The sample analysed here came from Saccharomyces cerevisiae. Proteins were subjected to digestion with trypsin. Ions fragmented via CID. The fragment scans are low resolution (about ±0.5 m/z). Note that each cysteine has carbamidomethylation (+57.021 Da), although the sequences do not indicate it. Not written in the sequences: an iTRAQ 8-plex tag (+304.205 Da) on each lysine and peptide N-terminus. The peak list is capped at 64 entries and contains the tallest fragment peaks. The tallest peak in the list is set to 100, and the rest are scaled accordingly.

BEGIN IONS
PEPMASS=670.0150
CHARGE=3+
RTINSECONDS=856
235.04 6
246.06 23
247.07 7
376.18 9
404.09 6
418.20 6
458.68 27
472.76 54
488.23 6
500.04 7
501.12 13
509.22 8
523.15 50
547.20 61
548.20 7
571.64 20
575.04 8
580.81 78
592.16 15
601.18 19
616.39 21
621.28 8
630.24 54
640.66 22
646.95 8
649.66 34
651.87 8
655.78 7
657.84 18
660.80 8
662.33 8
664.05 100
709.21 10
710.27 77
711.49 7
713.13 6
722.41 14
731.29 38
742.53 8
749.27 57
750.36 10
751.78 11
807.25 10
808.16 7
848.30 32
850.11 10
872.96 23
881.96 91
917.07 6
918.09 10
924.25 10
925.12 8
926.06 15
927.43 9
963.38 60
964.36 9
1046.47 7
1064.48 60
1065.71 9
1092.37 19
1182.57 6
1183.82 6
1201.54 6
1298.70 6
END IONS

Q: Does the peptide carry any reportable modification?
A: Negative.

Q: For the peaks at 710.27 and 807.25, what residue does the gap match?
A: A residue mass of 97.05, that of proline (P), matches the observed gap of 96.98.

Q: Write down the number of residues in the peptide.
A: 15 residues long.

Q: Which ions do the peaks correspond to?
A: 246.06 y2 | 488.23 y4 | 662.33 y6 | 749.27 y7 | 848.30 y8 | 963.38 y9 | 1064.48 y10 | 1201.54 y11 | 601.18 y11(2+) | 1298.70 y12 | 649.66 y12(2+) | 731.29 y13(2+) | 418.20 b1 | 547.20 b2 | 710.27 b3 | 807.25 b4 | 404.09 b4(2+) | 472.76 b5(2+) | 523.15 b6(2+) | 580.81 b7(2+) | 630.24 b8(2+) | 881.96 b13(2+) | 1046.47 y10-H2O | 592.16 y11-H2O(2+) | 722.41 y13-H2O(2+) | 927.43 b5-NH3 | 571.64 b7-H2O(2+) | 621.28 b8-H2O(2+) | 751.78 b11-H2O(2+) | 872.96 b13-H2O(2+) | 664.05 parent-H2O(3+) | 548.20 b2+i | 750.36 y7+i | 964.36 y9+i

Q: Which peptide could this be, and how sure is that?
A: LEYPHTDVSSSLEAR
Probability correct: 99%